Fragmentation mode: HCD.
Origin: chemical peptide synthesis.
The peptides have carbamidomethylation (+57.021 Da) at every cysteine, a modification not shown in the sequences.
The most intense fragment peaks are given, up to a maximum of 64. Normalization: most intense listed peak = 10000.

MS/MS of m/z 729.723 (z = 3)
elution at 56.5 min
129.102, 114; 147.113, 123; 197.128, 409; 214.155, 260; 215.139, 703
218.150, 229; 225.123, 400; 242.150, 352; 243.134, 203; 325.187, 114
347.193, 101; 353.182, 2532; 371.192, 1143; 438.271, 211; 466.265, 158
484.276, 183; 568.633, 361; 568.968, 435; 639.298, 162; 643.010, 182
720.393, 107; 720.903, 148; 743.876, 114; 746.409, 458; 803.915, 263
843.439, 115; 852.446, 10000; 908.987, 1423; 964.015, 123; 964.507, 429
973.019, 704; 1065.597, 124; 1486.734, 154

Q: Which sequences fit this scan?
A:
1. ELQIPDEEVLRLLYEEAK - confident

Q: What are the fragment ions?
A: 852.446 -> y14^2+; 353.182 -> b3-18; 908.987 -> y15^2+; 371.192 -> b3; 973.019 -> y16^2+; 215.139 -> a2; 746.409 -> y12^2+; 964.507 -> y16-17^2+; 225.123 -> b2-18; 242.150 -> int(LQ); 803.915 -> y13^2+; 214.155 -> int(LQ-28); 218.150 -> y2; 243.134 -> b2; 484.276 -> b4; 639.298 -> y5; 466.265 -> b4-18; 964.015 -> y16-18^2+; 147.113 -> y1; 843.439 -> y14-18^2+; 129.102 -> y1-18; 347.193 -> y3

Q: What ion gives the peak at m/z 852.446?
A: The identity of the m/z 852.446 peak is y14^2+: the last 14 residues (PDEEVLRLLYEEAK), charge 2+.

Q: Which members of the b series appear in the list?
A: b2, b3 and b4.

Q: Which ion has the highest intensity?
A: The peak at m/z 852.446 belongs to y14^2+, i.e. the last 14 residues (PDEEVLRLLYEEAK), charge 2+.

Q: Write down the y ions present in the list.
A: y1, y2, y3, y5, y12, y13, y14, y15 and y16.